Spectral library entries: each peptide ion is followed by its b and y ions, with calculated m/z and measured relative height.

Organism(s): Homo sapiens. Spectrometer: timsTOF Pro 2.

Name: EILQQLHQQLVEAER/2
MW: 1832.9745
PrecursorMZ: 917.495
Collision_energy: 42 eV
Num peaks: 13
243.134 62 b2
356.218 57 b3
375.199 100 y3
484.277 88 b4
504.241 75 y4
603.310 97 y5
612.335 40 b5
725.419 38 b6
844.452 47 y7
972.511 65 y8
990.537 17 b8
1109.570 35 y9
1330.748 35 b11

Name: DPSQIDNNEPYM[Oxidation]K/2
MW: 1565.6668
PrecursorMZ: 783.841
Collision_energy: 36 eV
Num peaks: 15
213.087 32 b2
294.148 26 y2
300.119 40 b3
428.178 65 b4
541.262 53 b5
554.264 100 y4
656.289 42 b6
683.307 33 y5
770.332 11 b7
797.350 10 y6
884.374 25 b8
911.393 42 y7
1013.417 10 b9
1026.420 34 y8
1139.504 9 y9

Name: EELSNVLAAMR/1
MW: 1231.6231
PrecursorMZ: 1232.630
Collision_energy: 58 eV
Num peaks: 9
448.234 28 y4
459.209 60 b4
561.318 23 y5
573.251 100 b5
672.320 84 b6
861.461 23 y8
927.478 23 b9
974.545 23 y9
1103.588 53 y10

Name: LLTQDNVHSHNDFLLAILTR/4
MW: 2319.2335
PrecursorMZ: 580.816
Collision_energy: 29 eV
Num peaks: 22
227.175 21 b2
251.671 20 y4++
276.167 27 y2
389.251 40 y3
502.335 51 y4
571.309 30 b5
573.289 33 b10++
573.372 100 y5
630.310 20 b11++
686.456 37 y6
687.823 34 b12++
700.388 40 y12++
761.358 74 b13++
784.420 18 b7
799.540 37 y7
817.900 29 b14++
874.442 16 b15++
875.473 49 y15++
932.987 31 y16++
946.608 29 y8
997.016 37 y17++
1008.511 60 b9

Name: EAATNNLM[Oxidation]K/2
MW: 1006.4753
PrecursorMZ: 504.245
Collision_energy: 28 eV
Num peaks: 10
272.124 100 b3
294.148 60 y2
407.232 49 y3
487.215 31 b5
521.275 48 y4
601.258 19 b6
635.318 45 y5
736.366 73 y6
807.403 28 y7
878.440 20 y8

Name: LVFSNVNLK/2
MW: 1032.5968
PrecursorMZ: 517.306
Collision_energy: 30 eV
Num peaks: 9
213.160 63 b2
260.197 18 y2
374.240 39 y3
473.308 22 y4
587.351 39 y5
674.383 90 y6
774.414 35 b7
821.452 100 y7
920.520 35 y8

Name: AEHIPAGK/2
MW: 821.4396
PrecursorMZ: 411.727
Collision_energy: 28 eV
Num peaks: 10
204.134 12 y2
275.171 13 y3
338.146 54 b3
372.224 100 y4
451.230 23 b4
485.308 31 y5
548.283 6 b5
619.320 2 b6
622.367 8 y6
676.341 5 b7